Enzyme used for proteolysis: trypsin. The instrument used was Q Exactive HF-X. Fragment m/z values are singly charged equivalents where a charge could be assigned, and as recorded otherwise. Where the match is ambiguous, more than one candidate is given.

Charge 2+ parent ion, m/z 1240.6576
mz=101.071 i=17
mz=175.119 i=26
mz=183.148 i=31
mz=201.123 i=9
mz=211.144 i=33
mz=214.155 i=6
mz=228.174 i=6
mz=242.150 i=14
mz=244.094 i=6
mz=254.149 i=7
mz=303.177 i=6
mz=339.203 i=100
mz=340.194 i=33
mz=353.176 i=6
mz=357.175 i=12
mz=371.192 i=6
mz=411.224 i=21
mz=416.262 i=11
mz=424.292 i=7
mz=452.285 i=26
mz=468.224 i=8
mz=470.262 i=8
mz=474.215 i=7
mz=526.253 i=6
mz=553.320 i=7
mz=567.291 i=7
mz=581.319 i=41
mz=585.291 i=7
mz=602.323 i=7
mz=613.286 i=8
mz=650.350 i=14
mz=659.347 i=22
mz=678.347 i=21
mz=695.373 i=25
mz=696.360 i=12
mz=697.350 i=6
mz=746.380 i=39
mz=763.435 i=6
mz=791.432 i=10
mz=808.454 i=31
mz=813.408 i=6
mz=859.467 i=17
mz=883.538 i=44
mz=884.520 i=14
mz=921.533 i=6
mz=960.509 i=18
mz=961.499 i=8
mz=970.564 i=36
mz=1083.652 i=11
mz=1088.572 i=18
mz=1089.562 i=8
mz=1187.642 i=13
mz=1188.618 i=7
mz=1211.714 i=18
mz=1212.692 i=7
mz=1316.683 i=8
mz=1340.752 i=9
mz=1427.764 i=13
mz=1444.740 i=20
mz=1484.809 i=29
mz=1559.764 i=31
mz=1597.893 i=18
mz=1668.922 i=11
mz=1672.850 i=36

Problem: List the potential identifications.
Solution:
1. PLQIENIIDQEVQTLSGGELQR | 0.99

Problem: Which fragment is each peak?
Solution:
101.071	immonium Q
175.119	y1
183.148	a2
201.123	int(LS)
211.144	b2
214.155	int(LQ-CO)
242.150	int(LQ)
244.094	int(EN)
303.177	y2
339.203	b3
357.175	int(IEN)
371.192	int(QIE)
416.262	y3
424.292	a4
452.285	b4
470.262	int(IENI)
602.323	y5
659.347	y6
678.347	b6-NH3
695.373	b6
746.380	y7
791.432	b7-NH3
808.454	b7
859.467	y8
921.533	b8
960.509	y9
1088.572	y10
1187.642	y11
1316.683	y12
1444.740	y13
1559.764	y14
1672.850	y15

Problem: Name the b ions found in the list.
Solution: b2, b3, b4, b6, b7 and b8.

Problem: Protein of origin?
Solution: ATP-binding cassette sub-family E member 1 (Abce1, A6IYH8), residues 448 to 469.

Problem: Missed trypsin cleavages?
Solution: Missed sites: 0.

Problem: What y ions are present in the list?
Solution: y1, y2, y3, y5, y6, y7, y8, y9, y10, y11, y12, y13, y14 and y15.